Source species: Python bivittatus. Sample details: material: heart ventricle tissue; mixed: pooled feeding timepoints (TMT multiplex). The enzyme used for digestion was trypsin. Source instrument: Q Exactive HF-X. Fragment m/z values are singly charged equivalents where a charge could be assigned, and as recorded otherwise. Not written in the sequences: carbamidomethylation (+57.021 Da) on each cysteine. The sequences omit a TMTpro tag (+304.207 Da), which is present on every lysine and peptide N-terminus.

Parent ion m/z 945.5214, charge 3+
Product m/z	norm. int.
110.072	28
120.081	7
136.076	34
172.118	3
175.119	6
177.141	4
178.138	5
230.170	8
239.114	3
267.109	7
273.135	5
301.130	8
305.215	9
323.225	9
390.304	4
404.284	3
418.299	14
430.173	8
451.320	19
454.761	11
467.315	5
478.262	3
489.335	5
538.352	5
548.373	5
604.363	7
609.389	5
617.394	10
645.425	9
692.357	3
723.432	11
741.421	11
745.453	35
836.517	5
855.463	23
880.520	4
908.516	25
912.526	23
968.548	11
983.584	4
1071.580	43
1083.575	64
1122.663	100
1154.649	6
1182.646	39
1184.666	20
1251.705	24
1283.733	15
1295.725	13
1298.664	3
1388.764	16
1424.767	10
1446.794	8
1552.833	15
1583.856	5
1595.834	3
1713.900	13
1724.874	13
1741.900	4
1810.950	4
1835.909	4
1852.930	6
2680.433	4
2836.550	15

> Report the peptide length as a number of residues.
It contains 21 residues.

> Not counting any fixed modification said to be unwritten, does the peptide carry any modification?
Modifications to report: none.

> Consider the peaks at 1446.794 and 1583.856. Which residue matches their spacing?
Measured gap 137.062 versus residue mass 137.059: a match to histidine (H).

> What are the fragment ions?
Imm-H 110.072; Imm-Y 136.076; y1 175.119; HE-CO internal 239.114; HE internal 267.109; YH-CO internal 273.135; YH internal 301.130; tag ion 305.215; a1 390.304; b1 418.299; YHE internal 430.173; b2 489.335; b3 617.394; b4 745.453; a5 880.520; b5 908.516; y8 912.526; b6 1071.580; y10 1122.663; b7 1184.666; y11 1251.705; b8 1283.733; y12 1388.764; b9 1446.794; b10 1583.856

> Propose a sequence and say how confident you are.
LAQQYYLVYHEPIPTAQLVQR
Confidence: confident, 99%